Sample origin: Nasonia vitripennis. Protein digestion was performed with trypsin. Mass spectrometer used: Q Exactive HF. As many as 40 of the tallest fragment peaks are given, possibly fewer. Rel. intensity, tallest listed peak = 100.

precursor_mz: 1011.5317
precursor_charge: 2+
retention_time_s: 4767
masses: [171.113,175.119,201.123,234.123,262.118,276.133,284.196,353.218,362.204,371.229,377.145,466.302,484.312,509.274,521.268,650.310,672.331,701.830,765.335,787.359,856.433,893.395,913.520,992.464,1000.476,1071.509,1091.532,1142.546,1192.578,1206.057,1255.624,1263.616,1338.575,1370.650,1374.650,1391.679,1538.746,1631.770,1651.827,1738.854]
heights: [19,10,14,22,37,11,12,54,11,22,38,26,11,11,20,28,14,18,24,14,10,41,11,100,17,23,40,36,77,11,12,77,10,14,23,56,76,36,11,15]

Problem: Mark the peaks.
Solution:
171.113 b2
175.119 y1
201.123 internal IS
276.133 internal FQ
284.196 b3
353.218 b4-H2O
371.229 b4
466.302 b5-H2O
484.312 b5
521.268 y5
650.310 y6
765.335 y7
893.395 y8
913.520 b9-H2O
992.464 y9
1091.532 y10
1192.578 y11
1263.616 y12
1374.650 y13-NH3
1391.679 y13
1538.746 y14
1651.827 y15
1738.854 y16

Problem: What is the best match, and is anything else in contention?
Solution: AVISLFQATVVQDEGSTTR
Chance of being right: 99%

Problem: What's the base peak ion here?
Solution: Assignment for m/z 992.464: y9, i.e. the last 9 residues (VQDEGSTTR), charge 1+.